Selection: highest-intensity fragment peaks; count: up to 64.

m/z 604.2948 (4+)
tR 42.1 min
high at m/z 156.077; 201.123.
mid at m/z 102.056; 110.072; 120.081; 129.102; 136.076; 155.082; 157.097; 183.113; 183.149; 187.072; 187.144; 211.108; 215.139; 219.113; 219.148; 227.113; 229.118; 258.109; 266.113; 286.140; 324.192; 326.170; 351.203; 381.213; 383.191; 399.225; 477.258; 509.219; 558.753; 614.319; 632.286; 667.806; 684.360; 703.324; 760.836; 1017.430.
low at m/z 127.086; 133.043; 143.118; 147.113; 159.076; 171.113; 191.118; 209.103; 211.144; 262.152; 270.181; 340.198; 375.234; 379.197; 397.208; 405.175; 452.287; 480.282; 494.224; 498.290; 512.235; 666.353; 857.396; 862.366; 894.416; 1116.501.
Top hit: EVLGVEGPIDAAFVC(cam)QDHHIAH, confident
PTMs: carbamidomethylation on C15
Formula: C106H160N30O33S
Bonds covered: 17 of 21
Protein's organism: Salmo salar
Specificity: one end was not made by the enzyme
Fragment ions:
| m/z | ion |
|---|---|
| 156.077 | y1 +H |
| 227.113 | y2 +A |
| 340.198 | y3 +I |
| 477.258 | y4 +H |
| 614.319 | y5 +H |
| 857.396 | y7 +QD |
| 1017.430 | y8 +C(cam) |
| 509.219 | y8²⁺ |
| 1116.501 | y9 +V |
| 558.753 | y9²⁺ |
| 632.286 | y10²⁺ +F |
| 667.806 | y11²⁺ +A |
| 703.324 | y12²⁺ +A |
| 760.836 | y13²⁺ +D |
| 894.416 | y16²⁺ +GPI |
| 229.118 | b2 +EV |
| 399.225 | b4 +LG |
| 498.290 | b5 +V |
| 684.360 | b7 +EG |
| 209.103 | y2-H2O |
| 211.108 | b2-H2O |
| 324.192 | b3-H2O |
| 381.213 | b4-H2O |
| 480.282 | b5-H2O |
| 102.056 | a1 |
| 201.123 | a2 |
| 127.086 | internal GP-CO |
| 129.102 | internal GV-CO |
| 143.118 | internal LG-CO |
| 155.082 | internal GP |
| 157.097 | internal GV |
| 159.076 | internal EG-CO |
| 171.113 | internal LG |
| 183.149 | internal PI-CO |
| 187.072 | internal EG |
| 191.118 | internal AF-CO |
| 211.144 | internal PI |
| 219.113 | internal AF |
| 258.109 | internal DAA |
| 270.181 | internal VLG |
| 286.140 | internal GVE |
| 326.170 | internal PID |
| 383.191 | internal VEGP |
| 397.208 | internal EGPI |
| 405.175 | internal DAAF |
| 110.072 | H immonium |
| 120.081 | F immonium |
| 133.043 | C(cam) immonium |

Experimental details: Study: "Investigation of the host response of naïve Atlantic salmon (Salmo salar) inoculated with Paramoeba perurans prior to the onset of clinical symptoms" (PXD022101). Sample origin: Salmo salar. Conditions of this sample: material: blood serum. Proteolysis was carried out with trypsin. These are HCD spectra acquired on Q Exactive.